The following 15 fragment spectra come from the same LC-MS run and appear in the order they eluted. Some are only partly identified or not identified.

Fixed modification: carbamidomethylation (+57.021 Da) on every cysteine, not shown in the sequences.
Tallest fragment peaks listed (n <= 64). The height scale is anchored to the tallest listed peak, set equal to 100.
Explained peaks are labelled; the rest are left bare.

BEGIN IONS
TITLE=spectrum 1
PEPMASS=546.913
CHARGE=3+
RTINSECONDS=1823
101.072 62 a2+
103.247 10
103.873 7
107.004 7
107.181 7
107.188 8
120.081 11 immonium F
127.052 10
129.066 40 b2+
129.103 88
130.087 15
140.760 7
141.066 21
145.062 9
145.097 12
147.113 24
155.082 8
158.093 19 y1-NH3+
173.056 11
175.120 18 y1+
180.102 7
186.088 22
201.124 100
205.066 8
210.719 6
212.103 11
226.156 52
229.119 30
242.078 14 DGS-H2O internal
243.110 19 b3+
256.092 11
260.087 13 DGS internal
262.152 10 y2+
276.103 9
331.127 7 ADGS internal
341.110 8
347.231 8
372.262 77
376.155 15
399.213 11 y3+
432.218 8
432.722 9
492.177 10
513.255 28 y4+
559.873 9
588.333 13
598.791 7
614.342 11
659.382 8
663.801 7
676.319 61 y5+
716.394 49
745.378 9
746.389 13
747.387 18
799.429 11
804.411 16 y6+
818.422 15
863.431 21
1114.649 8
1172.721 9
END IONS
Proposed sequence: GANADGSDFKYNHSR (confidence 99%)
PTMs: none; Species: Bordetella bronchiseptica

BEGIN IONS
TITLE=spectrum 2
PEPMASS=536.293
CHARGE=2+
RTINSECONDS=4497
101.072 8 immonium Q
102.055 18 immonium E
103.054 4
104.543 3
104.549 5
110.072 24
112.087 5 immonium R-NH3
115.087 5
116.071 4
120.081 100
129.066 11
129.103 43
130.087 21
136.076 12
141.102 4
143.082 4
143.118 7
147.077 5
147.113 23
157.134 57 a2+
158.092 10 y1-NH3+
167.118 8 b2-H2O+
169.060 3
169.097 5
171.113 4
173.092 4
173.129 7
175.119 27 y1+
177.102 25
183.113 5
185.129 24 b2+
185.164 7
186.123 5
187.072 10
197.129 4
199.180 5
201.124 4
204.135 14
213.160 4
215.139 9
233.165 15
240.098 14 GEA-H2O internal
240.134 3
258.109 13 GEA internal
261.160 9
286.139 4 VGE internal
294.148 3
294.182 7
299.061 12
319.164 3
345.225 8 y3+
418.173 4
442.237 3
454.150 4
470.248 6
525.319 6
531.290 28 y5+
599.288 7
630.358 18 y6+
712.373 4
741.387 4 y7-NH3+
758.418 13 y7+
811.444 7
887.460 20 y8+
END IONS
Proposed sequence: AIEQVGEAVR (confidence 99%)
PTMs: none; Species: Bordetella bronchiseptica

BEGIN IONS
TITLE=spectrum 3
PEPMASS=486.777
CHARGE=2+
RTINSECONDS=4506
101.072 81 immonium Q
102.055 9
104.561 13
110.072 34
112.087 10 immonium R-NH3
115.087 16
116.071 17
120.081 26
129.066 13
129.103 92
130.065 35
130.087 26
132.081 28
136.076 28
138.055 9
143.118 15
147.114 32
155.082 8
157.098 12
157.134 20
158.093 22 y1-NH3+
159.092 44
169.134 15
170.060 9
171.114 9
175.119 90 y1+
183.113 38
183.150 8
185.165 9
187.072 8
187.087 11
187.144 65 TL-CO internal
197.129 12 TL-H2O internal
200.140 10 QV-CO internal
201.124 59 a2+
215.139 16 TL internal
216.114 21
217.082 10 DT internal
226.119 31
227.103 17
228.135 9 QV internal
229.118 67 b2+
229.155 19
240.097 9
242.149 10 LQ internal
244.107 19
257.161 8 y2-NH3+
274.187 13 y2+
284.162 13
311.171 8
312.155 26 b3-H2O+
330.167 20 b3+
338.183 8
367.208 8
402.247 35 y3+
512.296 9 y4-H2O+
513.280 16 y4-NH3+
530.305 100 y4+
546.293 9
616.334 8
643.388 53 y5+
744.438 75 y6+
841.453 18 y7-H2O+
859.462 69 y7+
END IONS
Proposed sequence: LDTLQQVR (confidence 99%)
PTMs: none; Species: Bordetella bronchiseptica

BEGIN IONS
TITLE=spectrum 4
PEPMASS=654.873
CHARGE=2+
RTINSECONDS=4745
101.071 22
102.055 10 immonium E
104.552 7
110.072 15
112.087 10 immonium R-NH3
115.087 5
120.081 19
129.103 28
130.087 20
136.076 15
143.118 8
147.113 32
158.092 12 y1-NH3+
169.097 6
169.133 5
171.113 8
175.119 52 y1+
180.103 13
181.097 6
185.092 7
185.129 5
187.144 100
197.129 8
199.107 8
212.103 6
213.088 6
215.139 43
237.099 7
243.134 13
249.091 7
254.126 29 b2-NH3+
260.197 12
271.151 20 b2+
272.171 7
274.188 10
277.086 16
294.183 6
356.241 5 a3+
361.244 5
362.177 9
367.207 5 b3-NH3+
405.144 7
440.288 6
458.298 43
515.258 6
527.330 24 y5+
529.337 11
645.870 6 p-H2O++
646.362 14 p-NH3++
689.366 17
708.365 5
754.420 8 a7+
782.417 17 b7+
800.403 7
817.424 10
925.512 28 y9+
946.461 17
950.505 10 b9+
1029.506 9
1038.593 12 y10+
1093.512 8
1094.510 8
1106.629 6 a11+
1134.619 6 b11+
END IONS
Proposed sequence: NRLPTAEPALAR (confidence 90%)
PTMs: none; Species: Bordetella bronchiseptica
Looks chimeric with: TLM(ox)EQCAPTIK, 2+, precursor 654.32. Ions: y1+ at 147.11, b2+ at 215.14, y2+ at 260.20, y3+ at 361.24, b3+ at 362.18, y4+ at 458.30, y5+ at 529.34, y6+ at 689.37, y7+ at 817.42, y8+ at 946.46

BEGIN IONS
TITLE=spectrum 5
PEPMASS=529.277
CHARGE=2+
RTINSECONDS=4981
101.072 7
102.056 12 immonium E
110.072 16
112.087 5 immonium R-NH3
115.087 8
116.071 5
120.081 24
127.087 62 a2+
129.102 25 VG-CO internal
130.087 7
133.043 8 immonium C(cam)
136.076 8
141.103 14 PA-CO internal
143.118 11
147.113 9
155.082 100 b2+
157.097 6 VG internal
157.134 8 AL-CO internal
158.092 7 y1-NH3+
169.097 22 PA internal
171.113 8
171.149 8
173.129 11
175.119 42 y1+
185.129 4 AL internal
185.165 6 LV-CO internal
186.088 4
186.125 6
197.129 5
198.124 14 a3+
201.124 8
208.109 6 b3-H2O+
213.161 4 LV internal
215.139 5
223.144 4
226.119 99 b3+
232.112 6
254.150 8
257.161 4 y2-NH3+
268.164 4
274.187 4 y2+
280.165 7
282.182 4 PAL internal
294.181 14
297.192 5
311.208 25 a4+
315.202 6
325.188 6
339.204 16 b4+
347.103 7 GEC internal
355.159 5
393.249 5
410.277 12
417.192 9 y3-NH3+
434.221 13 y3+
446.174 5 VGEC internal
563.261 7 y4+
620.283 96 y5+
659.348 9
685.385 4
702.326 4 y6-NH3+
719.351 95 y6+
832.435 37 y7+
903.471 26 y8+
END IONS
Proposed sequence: GPALVGECVR (confidence 99%)
PTMs: only the fixed ones; Species: Bordetella bronchiseptica

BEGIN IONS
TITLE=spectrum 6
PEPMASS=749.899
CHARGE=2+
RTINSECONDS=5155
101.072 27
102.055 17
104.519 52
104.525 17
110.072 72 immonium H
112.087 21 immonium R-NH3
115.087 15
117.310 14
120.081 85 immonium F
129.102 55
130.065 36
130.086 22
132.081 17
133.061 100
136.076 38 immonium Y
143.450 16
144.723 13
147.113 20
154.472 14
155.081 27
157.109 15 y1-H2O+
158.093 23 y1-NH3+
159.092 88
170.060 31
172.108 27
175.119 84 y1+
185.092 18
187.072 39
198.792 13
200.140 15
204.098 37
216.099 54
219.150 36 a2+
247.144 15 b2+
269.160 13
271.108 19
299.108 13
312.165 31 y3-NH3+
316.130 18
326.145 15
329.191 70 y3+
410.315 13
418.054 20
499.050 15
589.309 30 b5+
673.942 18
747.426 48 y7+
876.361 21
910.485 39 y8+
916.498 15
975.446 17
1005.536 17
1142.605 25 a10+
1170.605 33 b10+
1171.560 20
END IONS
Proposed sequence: FVADRYPALHPGR (confidence 90%)
PTMs: none; Species: Bordetella bronchiseptica

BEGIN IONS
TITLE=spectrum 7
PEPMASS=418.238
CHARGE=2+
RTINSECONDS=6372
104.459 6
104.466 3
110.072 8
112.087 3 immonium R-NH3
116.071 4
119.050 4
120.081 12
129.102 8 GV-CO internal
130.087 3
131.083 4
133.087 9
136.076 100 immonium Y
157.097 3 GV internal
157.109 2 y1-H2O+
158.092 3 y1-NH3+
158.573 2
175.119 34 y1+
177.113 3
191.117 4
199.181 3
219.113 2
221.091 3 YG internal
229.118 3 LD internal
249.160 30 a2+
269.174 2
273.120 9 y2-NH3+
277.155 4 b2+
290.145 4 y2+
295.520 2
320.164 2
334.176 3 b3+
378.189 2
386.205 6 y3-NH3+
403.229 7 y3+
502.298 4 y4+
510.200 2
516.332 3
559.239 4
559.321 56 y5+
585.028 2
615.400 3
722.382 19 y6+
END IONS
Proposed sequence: LYGVLDR (confidence 99%)
PTMs: none; Species: Bordetella bronchiseptica

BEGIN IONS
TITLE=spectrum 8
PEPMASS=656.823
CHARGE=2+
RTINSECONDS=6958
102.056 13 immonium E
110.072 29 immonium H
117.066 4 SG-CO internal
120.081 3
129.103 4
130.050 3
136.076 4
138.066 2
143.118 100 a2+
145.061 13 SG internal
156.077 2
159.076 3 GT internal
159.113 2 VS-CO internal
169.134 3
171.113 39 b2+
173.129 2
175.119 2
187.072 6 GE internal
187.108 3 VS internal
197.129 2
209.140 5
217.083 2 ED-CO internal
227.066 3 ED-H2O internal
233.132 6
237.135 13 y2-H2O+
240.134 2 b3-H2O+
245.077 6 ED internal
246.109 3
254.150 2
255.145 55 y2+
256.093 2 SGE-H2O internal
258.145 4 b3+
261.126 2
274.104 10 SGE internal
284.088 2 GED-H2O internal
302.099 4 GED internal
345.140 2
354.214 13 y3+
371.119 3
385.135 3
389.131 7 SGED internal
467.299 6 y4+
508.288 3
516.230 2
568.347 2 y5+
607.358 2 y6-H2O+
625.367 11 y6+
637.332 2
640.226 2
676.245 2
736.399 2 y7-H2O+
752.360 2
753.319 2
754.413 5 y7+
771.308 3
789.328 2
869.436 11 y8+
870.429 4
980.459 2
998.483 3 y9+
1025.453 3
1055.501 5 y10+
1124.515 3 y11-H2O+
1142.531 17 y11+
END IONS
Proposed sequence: AVSGEDEGTLVHV (confidence 99%)
PTMs: none; Species: Bordetella bronchiseptica

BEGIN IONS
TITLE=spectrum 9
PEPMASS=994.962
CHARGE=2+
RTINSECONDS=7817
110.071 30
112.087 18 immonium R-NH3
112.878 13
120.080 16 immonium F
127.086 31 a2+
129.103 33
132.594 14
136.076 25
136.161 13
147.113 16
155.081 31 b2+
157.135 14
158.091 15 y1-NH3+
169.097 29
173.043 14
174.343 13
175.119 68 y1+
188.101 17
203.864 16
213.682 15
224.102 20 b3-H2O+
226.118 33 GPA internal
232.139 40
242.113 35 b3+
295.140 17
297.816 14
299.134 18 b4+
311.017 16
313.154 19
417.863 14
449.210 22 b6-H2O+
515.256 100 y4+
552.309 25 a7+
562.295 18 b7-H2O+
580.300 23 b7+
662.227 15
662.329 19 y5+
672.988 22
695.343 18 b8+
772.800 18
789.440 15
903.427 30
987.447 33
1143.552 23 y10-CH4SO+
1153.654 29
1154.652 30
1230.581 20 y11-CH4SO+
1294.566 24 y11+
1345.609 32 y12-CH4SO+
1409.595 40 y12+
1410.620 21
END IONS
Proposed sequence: GPSGPAIDSGVM(ox)QNFPQDR (confidence 90%)
PTMs: oxidation on M12; Species: Bordetella bronchiseptica

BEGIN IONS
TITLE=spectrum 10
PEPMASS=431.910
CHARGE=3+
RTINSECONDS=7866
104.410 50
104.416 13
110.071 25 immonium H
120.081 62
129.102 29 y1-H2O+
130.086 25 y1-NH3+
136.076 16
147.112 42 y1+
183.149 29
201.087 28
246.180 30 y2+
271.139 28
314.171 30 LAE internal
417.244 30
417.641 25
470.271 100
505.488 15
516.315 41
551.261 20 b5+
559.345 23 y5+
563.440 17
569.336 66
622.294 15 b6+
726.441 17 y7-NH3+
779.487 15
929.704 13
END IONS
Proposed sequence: NLHDAALAELVK (confidence 90%)
PTMs: none; Species: Bordetella bronchiseptica
Looks chimeric with: VRVDVPIVGNVK, 3+, precursor 432.27. Ions: y4+ at 417.24, b4+ at 470.27, y5+ at 516.32, b5+ at 569.34

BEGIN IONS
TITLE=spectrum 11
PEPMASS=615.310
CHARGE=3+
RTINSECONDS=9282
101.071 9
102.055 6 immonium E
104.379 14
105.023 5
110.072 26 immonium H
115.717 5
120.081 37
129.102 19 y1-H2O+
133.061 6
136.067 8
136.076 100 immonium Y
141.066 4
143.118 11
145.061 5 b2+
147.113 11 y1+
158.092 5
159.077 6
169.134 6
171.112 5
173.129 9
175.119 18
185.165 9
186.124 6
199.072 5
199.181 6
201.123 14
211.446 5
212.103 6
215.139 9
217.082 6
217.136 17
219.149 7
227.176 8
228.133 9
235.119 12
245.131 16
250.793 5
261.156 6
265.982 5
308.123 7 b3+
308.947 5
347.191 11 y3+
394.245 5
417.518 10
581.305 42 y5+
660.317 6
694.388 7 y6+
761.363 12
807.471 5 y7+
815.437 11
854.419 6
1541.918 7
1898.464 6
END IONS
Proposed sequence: SGYSLTDAGNALIPHAEK (confidence 90%)
PTMs: none; Species: Bordetella bronchiseptica

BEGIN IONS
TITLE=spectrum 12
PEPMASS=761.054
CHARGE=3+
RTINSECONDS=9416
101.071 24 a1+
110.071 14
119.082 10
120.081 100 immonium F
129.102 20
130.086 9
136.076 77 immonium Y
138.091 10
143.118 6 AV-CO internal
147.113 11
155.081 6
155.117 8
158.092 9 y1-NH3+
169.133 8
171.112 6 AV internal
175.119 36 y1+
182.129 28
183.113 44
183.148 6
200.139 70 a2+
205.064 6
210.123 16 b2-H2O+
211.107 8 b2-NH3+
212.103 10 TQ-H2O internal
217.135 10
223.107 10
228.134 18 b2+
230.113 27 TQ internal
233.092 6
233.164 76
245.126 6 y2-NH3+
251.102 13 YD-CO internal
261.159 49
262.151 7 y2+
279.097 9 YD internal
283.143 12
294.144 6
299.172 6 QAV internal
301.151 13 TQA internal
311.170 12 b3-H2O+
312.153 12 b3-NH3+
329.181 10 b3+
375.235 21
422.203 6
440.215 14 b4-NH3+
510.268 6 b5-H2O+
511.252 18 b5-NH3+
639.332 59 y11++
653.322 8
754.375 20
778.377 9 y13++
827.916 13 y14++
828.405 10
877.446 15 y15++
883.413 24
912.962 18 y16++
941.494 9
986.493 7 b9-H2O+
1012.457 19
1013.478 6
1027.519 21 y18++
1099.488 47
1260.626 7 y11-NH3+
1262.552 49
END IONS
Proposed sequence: QVTQAVVYDPSRNELFTASR (confidence 90%)
PTMs: none; Species: Bordetella bronchiseptica
Looks chimeric with: LFYSEETYDLSR, 2+, precursor 761.85. Ions: b2+ at 261.16, y3+ at 375.24, y5+ at 653.32, y6+ at 754.38, y7+ at 883.41, y8+ at 1012.46, y9+ at 1099.49, y10+ at 1262.55

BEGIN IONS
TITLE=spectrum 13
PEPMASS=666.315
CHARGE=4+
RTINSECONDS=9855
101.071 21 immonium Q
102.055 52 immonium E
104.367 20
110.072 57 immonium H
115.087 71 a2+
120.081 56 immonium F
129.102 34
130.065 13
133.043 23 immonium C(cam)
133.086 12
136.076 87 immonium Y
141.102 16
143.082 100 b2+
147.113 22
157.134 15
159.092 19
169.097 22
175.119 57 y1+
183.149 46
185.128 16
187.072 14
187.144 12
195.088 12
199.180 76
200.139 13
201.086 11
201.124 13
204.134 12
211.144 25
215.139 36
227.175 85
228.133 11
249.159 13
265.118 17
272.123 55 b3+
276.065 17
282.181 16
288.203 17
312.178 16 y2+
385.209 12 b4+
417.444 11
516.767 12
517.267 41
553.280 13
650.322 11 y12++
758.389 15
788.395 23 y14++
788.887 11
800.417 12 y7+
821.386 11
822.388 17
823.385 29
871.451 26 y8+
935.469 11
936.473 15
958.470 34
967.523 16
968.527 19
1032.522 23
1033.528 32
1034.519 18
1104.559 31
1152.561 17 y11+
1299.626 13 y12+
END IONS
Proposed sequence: AAEIADCEQVYLFGHSAGGQFVHR (confidence 90%)
PTMs: only the fixed ones; Species: Bordetella bronchiseptica

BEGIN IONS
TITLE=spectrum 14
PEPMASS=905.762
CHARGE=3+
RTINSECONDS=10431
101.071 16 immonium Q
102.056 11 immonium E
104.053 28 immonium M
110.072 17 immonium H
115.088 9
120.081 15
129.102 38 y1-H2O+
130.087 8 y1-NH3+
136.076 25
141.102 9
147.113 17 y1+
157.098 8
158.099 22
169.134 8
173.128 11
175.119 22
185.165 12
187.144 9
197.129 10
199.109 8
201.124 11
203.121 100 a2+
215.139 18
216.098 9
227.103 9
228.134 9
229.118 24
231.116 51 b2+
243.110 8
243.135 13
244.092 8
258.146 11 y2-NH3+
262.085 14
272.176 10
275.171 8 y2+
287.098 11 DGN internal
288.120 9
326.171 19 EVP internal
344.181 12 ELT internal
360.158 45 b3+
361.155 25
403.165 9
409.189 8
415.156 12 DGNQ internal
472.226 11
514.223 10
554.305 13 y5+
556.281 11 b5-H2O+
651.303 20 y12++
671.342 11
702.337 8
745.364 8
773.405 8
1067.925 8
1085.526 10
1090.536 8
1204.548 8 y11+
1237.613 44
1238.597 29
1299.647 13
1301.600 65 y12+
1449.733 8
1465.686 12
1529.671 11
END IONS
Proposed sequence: MVELTVDGNQVEVPEGSM(ox)VMHAAQK (confidence 45%); or MVELTVDGNQVEVPEGSMVM(ox)HAAQK (confidence 45%)
Too few site-determining ions to place the modification firmly.
Species: Bordetella bronchiseptica

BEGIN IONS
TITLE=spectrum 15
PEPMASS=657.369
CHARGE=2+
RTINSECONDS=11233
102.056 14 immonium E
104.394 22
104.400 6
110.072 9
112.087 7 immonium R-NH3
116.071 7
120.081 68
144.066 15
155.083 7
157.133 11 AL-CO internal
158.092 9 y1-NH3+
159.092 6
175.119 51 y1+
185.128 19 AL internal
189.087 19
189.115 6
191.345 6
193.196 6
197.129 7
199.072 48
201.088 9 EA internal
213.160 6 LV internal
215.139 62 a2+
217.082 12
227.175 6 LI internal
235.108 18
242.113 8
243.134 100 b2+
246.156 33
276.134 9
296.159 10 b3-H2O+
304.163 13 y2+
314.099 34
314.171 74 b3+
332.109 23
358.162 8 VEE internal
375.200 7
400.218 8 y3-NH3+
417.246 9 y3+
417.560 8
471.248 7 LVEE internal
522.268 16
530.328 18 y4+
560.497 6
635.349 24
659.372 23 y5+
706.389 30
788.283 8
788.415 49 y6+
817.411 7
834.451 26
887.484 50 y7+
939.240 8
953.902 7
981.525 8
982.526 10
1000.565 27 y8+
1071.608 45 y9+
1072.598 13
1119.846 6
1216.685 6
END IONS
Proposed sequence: LEALVEELIER (confidence 99%)
PTMs: none; Species: Bordetella bronchiseptica
Looks chimeric with: DTDFQALFEAR, 2+, precursor 656.81. Ions: b2+ at 217.08, y2+ at 246.16, b3+ at 332.11, y3+ at 375.20, y4+ at 522.27, y5+ at 635.35, y6+ at 706.39, y7+ at 834.45

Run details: Source organism: Bordetella bronchiseptica. The study examines how Bordetella species cope with copper excess. Bacteria grown in Stainer-Scholte medium with or without 2 mM CuSO4 were analysed by shotgun proteomics of soluble and insoluble fractions to find copper-induced proteins. The digest was prepared with trypsin. The mass spectrometer used for acquisition was Q Exactive.